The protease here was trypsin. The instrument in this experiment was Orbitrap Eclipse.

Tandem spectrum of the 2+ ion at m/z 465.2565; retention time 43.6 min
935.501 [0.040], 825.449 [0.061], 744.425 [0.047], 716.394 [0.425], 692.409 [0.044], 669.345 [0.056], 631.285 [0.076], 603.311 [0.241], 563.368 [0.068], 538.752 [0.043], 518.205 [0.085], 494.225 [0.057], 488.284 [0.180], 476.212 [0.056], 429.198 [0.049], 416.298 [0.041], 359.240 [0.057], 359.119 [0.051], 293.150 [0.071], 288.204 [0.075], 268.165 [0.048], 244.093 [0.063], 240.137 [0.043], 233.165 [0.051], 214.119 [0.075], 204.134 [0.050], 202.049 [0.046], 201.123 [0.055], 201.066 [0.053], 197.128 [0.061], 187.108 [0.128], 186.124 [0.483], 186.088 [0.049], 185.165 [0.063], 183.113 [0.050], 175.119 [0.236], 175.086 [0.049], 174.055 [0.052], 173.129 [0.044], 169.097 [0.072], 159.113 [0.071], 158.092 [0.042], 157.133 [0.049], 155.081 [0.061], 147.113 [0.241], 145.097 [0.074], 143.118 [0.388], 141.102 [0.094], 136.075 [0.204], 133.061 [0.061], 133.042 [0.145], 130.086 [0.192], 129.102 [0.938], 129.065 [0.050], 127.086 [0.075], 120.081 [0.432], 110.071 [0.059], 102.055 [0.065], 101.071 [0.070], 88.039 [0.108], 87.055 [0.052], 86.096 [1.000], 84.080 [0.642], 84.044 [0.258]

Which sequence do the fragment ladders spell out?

The precursor appears at m/z 465.2565 with charge 2+; its neutral mass is 928.498 Da.

The y series is read from the C-terminus and starts from water plus a proton (19.018):
y1 175.119: +156.101 = R
y2 288.204: +113.085 = L/I
y3 359.240: +71.036 = A
y4 488.284: +129.044 = E
y5 603.311: +115.027 = D
y6 716.394: +113.083 = L/I
MH+ - last y ion: 213.11 = a gap consistent with G + R, or N + V

These singly charged ions give only part of the sequence: {213.11}LDEALR. Each L may be isoleucine.

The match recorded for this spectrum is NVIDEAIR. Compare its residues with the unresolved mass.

NV accounts for the 213.11 gap (calc. 213.111).
The peptide's calculated mass is 928.498 Da.

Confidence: almost certain, 99%
Fragment matches:
y1	175.119
y2	288.204
y3	359.240
y4	488.284
y5	603.311
y6	716.394
b2	214.119
y1-17	158.092
a1	87.055
a2	186.124
int. IDEA	429.198
E-18 immonium	84.044
L/I immonium	86.096
D immonium	88.039
E immonium	102.055